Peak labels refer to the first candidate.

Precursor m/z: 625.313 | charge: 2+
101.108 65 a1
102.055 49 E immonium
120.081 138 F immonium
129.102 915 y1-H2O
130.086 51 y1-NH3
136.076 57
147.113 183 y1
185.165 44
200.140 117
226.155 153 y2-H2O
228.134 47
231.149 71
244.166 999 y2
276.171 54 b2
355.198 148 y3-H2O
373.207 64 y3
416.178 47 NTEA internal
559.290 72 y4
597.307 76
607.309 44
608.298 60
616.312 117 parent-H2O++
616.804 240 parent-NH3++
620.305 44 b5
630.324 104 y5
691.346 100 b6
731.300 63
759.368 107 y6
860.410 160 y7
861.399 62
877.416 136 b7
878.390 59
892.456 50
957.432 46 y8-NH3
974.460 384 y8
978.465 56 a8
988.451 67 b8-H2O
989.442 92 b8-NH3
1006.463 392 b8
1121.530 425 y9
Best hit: KFNTEAWEPK
Confidence: 99%
Formula: C58H84N14O17; Calculated mass: 1248.6139 Da; Backbone bonds with an ion: 9 of 9; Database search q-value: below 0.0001

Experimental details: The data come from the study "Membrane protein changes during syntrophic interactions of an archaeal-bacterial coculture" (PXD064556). The study covers Nitratidesulfovibrio vulgaris str. Hildenborough and Methanococcus maripaludis S2. Conditions of this sample: treatment: monoculture; material: whole cells; medium: CCMA medium, anaerobic, 37 °C; time: stationary phase. For digestion, trypsin was used. Instrument: Orbitrap Exploris 480, HCD.